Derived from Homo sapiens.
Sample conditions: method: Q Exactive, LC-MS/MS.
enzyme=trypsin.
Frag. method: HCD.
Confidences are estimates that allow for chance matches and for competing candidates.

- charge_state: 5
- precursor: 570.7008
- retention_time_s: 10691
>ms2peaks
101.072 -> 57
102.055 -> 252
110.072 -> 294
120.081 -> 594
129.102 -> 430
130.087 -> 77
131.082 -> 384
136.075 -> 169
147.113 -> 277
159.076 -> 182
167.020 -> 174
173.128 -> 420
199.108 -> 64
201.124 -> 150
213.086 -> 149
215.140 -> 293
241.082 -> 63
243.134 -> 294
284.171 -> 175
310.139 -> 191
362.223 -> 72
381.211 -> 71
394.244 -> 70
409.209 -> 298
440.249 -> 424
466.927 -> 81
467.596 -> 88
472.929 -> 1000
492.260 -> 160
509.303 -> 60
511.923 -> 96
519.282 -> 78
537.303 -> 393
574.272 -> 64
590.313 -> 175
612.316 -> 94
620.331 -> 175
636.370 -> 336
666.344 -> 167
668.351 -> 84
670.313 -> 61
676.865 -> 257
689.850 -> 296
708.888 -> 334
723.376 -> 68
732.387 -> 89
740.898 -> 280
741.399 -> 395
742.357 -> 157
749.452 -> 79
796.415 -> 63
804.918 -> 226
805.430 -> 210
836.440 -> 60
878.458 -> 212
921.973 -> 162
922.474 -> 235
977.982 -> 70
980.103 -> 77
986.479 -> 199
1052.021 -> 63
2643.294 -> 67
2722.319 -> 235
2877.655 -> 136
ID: KVPDPVLEESFQQLQRTLAEEQHK
Assignment confidence: 0.99
Also possible: none
Formula: C125H201N35O41
Error: -1.5 ppm
Cleavages seen: 13 of 23
Neutral mass: 2848.468 Da
Stretches of unproven order: K1-D4, Q15-A19, E20-Q22
Ion assignments:
101.07 → immonium Q
102.06 → immonium E
110.07 → immonium H
120.08 → immonium F
129.10 → y1-H2O
130.09 → y1-NH3
147.11 → y1
284.17 → y2
310.14 → int(PDP)
409.21 → int(VPDP)
440.25 → b4
509.30 → a5
537.30 → b5
612.32 → b11-H2O++
620.33 → y10++
636.37 → b6
668.35 → y11-NH3++
670.31 → y5
676.87 → y11++
732.39 → y12-NH3++
740.90 → y12++
741.40 → y12++ isotope
749.45 → b7
796.42 → y13-NH3++
804.92 → y13++
878.46 → y14++
921.97 → y15++
922.47 → y15++ isotope
977.98 → y16-NH3++